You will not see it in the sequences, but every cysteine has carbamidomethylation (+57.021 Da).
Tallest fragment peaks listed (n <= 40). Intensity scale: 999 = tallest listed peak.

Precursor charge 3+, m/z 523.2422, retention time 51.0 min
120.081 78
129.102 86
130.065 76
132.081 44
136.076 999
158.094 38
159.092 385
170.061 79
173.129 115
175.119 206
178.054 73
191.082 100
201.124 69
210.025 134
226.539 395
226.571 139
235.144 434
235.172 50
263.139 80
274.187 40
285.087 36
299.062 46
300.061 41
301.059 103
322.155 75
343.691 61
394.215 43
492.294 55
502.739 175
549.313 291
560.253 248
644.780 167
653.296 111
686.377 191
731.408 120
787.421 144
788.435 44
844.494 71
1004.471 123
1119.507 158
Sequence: VYWDGCTHGFAVR
P(correct): 99%
Alternative assignments: -
Calculated monoisotopic mass: 1566.7038 Da
Precursor mass error: +0.6 ppm
Intensity explained: 68%
Bond coverage: 9 of 12
Source protein: Dienelactone hydrolase domain-containing protein (FOMPIDRAFT_1023529, S8FHW2)
Residues: 208-220
Neutral mass: 1566.705 Da
Explained peaks: 136.08 [immonium Y]; 235.14 [a2]; 159.09 [immonium W]; 549.31 [y5]; 560.25 [y10(2+)]; 175.12 [y1]; 686.38 [y6]; 502.74 [y9(2+)]; 644.78 [y11-NH3(2+)]; 1119.51 [y10]; 787.42 [y7]; 1004.47 [y9]; 653.30 [y11(2+)]; 263.14 [b2]; 120.08 [immonium F]; 343.69 [y6(2+)]; 492.29 [y4]; 394.22 [y7(2+)]; 274.19 [y2]; 158.09 [y1-NH3]

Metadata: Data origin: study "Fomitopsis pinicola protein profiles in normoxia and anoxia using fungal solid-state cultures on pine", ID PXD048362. Source organism: Fomitopsis pinicola. Protein digestion was performed with trypsin. The mass spectrometer used for acquisition was Orbitrap Exploris 480.